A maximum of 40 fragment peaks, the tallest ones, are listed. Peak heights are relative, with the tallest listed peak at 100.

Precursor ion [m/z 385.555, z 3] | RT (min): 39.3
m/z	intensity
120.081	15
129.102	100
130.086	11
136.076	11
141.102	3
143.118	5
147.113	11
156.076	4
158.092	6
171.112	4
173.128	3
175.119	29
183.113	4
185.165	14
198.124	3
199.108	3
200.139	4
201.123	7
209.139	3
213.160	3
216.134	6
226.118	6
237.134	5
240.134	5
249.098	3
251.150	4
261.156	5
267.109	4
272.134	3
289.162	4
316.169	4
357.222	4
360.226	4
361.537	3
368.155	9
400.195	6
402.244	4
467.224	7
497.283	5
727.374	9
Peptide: SKLVTEHVNK (confidence 99%)
Chemical formula: C50H87N15O16
Explained intensity: 46%
Backbone bonds with an ion: 6 of 9
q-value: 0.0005
Order not shown by the fragments: S1-K2, L3-V4, T5-E6
Assignments: {"129.10": "y1-H2O", "130.09": "y1-NH3", "147.11": "y1", "198.12": "b2-H2O", "199.11": "b2-NH3", "216.13": "b2", "261.16": "y2", "360.23": "y3", "497.28": "y4", "727.37": "y6"}

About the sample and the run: Proteolytic enzyme: trypsin. Instrument: Q Exactive; fragmentation: HCD.